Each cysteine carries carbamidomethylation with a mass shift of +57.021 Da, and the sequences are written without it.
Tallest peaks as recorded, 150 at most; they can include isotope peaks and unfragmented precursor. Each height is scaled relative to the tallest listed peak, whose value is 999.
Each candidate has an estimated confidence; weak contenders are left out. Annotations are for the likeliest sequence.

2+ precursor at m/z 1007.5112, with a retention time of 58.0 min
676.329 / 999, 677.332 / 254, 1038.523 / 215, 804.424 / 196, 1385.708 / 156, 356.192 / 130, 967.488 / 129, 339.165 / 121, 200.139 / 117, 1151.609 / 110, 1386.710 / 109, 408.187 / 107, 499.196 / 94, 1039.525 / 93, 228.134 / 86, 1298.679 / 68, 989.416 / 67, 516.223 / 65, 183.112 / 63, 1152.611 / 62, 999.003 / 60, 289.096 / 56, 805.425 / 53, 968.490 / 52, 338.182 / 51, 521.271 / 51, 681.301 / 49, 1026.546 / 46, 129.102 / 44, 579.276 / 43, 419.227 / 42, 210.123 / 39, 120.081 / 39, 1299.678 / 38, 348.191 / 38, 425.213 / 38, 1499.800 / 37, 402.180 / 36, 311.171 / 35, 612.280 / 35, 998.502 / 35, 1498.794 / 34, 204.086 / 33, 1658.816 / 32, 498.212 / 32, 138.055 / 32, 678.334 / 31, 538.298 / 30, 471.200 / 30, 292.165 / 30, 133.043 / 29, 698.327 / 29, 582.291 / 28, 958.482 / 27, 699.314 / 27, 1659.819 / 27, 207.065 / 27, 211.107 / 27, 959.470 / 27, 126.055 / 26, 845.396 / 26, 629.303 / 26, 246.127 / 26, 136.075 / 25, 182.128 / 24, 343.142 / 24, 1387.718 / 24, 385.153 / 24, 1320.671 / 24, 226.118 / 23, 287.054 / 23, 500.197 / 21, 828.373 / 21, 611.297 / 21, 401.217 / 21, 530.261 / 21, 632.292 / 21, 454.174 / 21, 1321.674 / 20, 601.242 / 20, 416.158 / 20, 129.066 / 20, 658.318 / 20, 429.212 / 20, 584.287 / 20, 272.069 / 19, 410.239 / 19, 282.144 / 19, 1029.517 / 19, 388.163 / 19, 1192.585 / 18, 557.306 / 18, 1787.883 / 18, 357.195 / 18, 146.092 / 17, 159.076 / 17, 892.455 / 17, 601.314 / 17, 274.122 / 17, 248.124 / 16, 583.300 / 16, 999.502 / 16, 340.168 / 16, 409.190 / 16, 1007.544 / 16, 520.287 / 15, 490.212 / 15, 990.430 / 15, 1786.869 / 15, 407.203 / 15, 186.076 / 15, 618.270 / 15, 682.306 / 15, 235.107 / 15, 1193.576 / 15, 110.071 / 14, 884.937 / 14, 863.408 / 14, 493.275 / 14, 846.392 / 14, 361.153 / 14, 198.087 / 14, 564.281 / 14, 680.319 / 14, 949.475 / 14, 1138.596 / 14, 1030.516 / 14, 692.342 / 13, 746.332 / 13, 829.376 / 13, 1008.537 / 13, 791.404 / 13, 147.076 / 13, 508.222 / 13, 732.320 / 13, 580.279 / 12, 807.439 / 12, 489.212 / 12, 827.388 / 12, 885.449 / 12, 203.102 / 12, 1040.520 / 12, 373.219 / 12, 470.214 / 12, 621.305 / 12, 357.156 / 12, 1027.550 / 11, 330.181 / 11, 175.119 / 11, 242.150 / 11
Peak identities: 676.329 -> y7, 677.332 -> y7 M+1, 1038.523 -> y10, 804.424 -> y8, 1385.708 -> y13, 356.192 -> b3, 967.488 -> y9, 339.165 -> b3-NH3, 200.139 -> a2, 1151.609 -> y11, 1386.710 -> y13 M+1, 499.196 -> b4-NH3, 1039.525 -> y10 M+1, 228.134 -> b2, 1298.679 -> y12, 516.223 -> b4, 1152.611 -> y11 M+1, 999.003 -> p-NH3^2+, 289.096 -> int QC, 805.425 -> y8 M+1, 968.490 -> y9 M+1, 338.182 -> b3-H2O, 579.276 -> y6, 419.227 -> int SFIA, 210.123 -> b2-H2O, 120.081 -> immonium F, 1299.678 -> y12 M+1, 348.191 -> int ISF, 1499.800 -> y14 M+1, 402.180 -> int QCI, 612.280 -> b5-NH3, 998.502 -> p-H2O^2+, 1498.794 -> y14, 1658.816 -> y15, 498.212 -> b4-H2O, 678.334 -> y7 M+2, 292.165 -> int YK, 133.043 -> immonium C(cam), 698.327 -> b6-H2O, 958.482 -> b8-H2O, 699.314 -> b6-NH3, 1659.819 -> y15 M+1, 211.107 -> b2-NH3, 959.470 -> b8-NH3, 845.396 -> b7-H2O, 629.303 -> b5, 246.127 -> int CI-CO, 136.075 -> immonium Y, 343.142 -> int CIS-H2O, 1387.718 -> y13 M+2, 1320.671 -> b11-H2O, 500.197 -> b4-NH3 M+1, 611.297 -> b5-H2O, 530.261 -> int PPSFT, 1321.674 -> b11-H2O M+1, 129.066 -> y2-H2O, 658.318 -> y7-H2O, 429.212 -> int PPSF, 410.239 -> int KPPS, 282.144 -> int PPS, 1029.517 -> b9-H2O, 388.163 -> int VQC, 1192.585 -> b10-H2O, 1787.883 -> y16 M+1, 357.195 -> b3 M+1, 159.076 -> int TG, 601.314 -> a5, 274.122 -> int CI, 248.124 -> y3, 999.502 -> p-NH3^2+ M+1, 340.168 -> b3-NH3 M+1, 1786.869 -> y16, 235.107 -> int SF, 884.937 -> y16-H2O^2+, 863.408 -> b7, 846.392 -> b7-H2O M+1, 361.153 -> int CIS, 949.475 -> y9-H2O, 1030.516 -> b9-H2O M+1, 147.076 -> y2, 508.222 -> int CISF, 580.279 -> y6 M+1, 489.212 -> int QCIS, 1040.520 -> y10 M+2, 330.181 -> int ISF-H2O
Call: QVQCISFIAYKPPSFTGA (0.99)
Molecular formula: C93H140N22O26S; Theoretical neutral mass: 2013.0030 Da; Mass error: +2.4 ppm; Matched intensity: 76%; Bond coverage: 13 of 17; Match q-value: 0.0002

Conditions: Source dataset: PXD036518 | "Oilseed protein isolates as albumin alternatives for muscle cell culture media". Sample details: organism: Brassica napus; material: rapeseed protein isolate; extract: alkaline extraction, acid precipitation, soluble at pH 7.2, ultrafiltration 3 kDa. Digestion: trypsin. Instrument: Orbitrap Exploris 480; fragmentation: HCD.